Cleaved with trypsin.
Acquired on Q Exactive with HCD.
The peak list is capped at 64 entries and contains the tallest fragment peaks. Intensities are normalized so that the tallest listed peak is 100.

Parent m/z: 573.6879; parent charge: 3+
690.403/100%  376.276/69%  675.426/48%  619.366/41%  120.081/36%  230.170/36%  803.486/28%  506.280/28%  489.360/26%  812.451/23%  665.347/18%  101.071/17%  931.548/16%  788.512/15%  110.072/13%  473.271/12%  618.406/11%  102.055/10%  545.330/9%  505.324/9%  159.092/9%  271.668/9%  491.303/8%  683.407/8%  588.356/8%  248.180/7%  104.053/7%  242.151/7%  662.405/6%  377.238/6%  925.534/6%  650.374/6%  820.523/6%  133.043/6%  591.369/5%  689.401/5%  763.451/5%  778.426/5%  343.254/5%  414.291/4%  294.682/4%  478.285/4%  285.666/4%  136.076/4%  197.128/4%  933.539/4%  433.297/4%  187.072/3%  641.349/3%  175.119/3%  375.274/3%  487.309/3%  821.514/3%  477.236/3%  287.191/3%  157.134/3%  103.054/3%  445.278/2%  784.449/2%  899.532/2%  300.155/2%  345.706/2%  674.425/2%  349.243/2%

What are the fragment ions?
y1+ 376.28; y2+ 489.36; y3+ 618.41; y4+ 675.43; y5+ 788.51; b1+ 377.24; b2+ 506.28; b3+ 619.37; b4+ 690.40; b5+ 803.49; b6+ 931.55; y6-NH3+ 899.53; a1+ 349.24; a2+ 478.29; a3+ 591.37; a4+ 662.41; GE internal 187.07; LQ internal 242.15; LGE internal 300.16; Q immonium 101.07; E immonium 102.06; F immonium 120.08; tag ion 230.17

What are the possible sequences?
1) [TMT6plex]-FELALQLGELK[TMT6plex] (99%)

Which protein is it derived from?
Coatomer subunit beta' (COPB2, P35606), residues 645 to 655.

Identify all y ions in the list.
y1, y2, y3, y4 and y5.

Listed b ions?
b1, b2, b3, b4, b5 and b6.

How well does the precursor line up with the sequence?
The m/z calculates to 573.6867, so the error is +2.0 ppm.